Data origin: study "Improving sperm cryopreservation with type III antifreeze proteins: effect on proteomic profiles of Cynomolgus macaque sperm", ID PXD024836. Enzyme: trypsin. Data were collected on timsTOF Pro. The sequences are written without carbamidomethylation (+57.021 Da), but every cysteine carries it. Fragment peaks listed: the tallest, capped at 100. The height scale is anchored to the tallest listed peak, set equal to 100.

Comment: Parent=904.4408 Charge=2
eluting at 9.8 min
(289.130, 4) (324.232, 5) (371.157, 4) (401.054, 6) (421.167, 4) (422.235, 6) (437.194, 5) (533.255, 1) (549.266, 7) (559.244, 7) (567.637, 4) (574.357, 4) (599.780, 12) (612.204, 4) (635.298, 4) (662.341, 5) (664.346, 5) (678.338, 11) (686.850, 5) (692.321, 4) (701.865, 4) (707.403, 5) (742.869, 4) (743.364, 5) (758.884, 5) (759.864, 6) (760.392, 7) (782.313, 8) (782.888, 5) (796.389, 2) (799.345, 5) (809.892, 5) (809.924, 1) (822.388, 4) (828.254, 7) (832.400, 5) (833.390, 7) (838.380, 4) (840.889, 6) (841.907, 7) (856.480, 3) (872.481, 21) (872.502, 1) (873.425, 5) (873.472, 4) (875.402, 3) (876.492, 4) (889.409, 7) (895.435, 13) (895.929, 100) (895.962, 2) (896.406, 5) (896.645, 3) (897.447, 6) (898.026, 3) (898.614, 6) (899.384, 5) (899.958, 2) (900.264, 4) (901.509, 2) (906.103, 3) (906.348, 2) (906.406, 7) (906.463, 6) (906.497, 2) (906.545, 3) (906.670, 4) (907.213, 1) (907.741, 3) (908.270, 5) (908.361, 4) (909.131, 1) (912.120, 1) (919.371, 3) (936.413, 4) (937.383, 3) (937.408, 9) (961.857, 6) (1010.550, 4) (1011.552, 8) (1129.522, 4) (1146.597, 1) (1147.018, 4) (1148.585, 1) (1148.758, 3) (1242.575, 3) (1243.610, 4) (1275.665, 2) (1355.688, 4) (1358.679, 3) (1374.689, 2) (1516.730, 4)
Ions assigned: 289.130 (y2-H2O); 549.266 (y4); 662.341 (y5); 678.338 (b11-NH3++); 686.850 (b11++); 701.865 (y11++); 742.869 (b12-NH3++); 743.364 (b12-NH3++ iso1); 758.884 (y12++); 782.313 (b6-NH3); 799.345 (b6); 822.388 (b13-H2O++); 872.481 (y7); 895.435 (prec-H2O++); 895.929 (prec-NH3++); 919.371 (b7-NH3); 936.413 (b7); 1129.522 (b9-NH3); 1146.597 (y9); 1242.575 (b10-NH3); 1355.688 (b11-NH3); 1516.730 (y12)
ID: QYNQQHHPLLLECK
Conf.: 99%
Mods: only the fixed ones
Chemical formula: C79H122N24O23S
Calculated monoisotopic mass: 1806.8835 Da
Explained intensity: 43%
Bond coverage: 8 of 13
Neutral mass: 1806.867 Da
Specificity: one end was not made by the enzyme
Order not fixed by the main ion series: Q1-Y2, P8-L9, E12-K14